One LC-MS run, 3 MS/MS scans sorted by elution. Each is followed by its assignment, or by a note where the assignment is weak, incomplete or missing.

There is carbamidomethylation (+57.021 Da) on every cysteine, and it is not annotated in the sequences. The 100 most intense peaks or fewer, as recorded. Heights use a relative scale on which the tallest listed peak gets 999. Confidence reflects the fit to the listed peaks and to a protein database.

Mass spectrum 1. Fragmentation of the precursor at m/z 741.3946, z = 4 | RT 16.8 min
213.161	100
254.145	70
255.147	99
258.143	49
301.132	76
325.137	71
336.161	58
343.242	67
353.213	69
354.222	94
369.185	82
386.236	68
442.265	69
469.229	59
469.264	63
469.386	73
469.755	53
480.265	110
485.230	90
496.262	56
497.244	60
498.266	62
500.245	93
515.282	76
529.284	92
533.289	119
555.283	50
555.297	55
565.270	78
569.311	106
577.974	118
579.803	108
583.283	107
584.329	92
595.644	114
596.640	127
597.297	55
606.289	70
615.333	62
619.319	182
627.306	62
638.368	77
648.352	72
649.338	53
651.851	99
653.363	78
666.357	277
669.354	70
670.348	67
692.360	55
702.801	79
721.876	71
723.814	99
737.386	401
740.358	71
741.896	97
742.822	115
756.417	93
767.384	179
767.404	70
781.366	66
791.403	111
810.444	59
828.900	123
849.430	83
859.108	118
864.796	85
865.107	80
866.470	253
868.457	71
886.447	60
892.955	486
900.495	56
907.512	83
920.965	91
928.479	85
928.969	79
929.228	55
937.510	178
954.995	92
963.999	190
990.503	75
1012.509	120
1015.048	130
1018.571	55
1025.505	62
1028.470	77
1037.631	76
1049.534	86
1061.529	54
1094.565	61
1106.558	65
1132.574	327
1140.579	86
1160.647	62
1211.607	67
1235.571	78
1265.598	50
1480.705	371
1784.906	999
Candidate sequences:
* LASVPAGGGGVAVAAP(ox)TGAAAAAPAAEEKKEEK, 35%
* another sequence or form, 65%
Identified fragments: 254.15 -> b3-18; 258.14 -> y2-18; 353.21 -> b4-18; 515.28 -> y4-18; 533.29 -> y4; 579.80 -> y10^2; 595.64 -> y18^3; 615.33 -> y11^2; 619.32 -> y19^3; 653.36 -> b8; 692.36 -> b9-18; 721.88 -> y14^2; 767.40 -> b10; 864.80 -> y29^3; 866.47 -> b11; 892.96 -> y18^2; 928.48 -> y19^2; 937.51 -> b12; 955.00 -> y20-18^2; 964.00 -> y20^2; 990.50 -> y8; 1018.57 -> b13-18; 1061.53 -> y9; 1140.58 -> y10-18; 1160.65 -> b15-18; 1211.61 -> y11-18; 1784.91 -> y18

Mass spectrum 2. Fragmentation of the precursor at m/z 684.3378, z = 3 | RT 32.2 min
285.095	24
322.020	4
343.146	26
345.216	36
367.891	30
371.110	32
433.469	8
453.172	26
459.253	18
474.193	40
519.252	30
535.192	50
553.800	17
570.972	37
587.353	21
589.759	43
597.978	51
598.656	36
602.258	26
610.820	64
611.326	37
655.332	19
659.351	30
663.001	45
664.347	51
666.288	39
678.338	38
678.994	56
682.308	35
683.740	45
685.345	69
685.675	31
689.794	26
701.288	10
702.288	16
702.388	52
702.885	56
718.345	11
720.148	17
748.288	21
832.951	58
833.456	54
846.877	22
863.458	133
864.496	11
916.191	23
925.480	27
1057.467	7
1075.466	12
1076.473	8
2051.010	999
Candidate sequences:
* SNGQM(ox)LAIN(deam)EIFEKNPTK, 55%
* SN(deam)GQM(ox)LAINEIFEKNPTK, 20%
* SNGQ(deam)M(ox)LAINEIFEKNPTK, 5%
* another sequence or form, 20%
Localization is not certain.
Identified fragments for the first candidate: 345.22 -> y3; 459.25 -> y4; 587.35 -> y5; 610.82 -> y10^2; 611.33 -> y10^2 isotope; 655.33 -> y17^3; 678.34 -> prec-18^3; 701.29 -> b7-17; 702.89 -> y12^2; 832.95 -> y14^2; 833.46 -> y14^2 isotope; 863.46 -> y7; 925.48 -> y16^2; 1057.47 -> b10-18; 1075.47 -> b10; 1076.47 -> b10 isotope; 2051.01 -> prec

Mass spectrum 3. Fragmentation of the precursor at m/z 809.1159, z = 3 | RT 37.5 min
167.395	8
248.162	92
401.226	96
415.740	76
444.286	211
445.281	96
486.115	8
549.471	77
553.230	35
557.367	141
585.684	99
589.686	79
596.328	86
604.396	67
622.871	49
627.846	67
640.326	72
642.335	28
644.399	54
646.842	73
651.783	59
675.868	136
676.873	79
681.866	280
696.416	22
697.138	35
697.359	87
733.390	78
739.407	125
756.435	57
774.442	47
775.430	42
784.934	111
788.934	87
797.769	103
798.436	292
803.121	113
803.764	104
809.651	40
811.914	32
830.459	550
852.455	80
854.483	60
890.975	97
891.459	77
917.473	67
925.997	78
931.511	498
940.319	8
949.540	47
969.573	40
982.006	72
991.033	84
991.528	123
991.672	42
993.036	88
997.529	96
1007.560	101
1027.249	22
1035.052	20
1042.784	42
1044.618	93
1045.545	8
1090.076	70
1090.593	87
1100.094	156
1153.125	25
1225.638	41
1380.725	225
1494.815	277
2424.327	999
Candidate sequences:
* LLNGDP(ox)LKIDQSALTGESLPVTK, 35%
* another sequence or form, 65%
Identified fragments: 248.16 -> y2; 415.74 -> y8^2; 444.29 -> y4; 557.37 -> y5; 644.40 -> y6; 646.84 -> b12-18^2; 739.41 -> b7; 798.44 -> b15^2; 803.12 -> prec-18^3; 830.46 -> y8; 891.46 -> b17^2; 926.00 -> b18-18^2; 931.51 -> y9; 991.53 -> b19^2; 1100.09 -> y21^2; 1494.82 -> b14

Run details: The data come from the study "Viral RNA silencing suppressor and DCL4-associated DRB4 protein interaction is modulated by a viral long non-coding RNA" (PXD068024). The sample originates from Nicotiana benthamiana. Conditions of this sample: material: leaf; treatment: TurboID-EYFP-p14 (bait); extract: streptavidin enrichment of biotinylated proteins; dose: 200 µM biotin; time: 40 h post-infiltration plus 6 h biotin; method: timsTOF Pro 2, DDA. Peptides were generated by digestion with trypsin.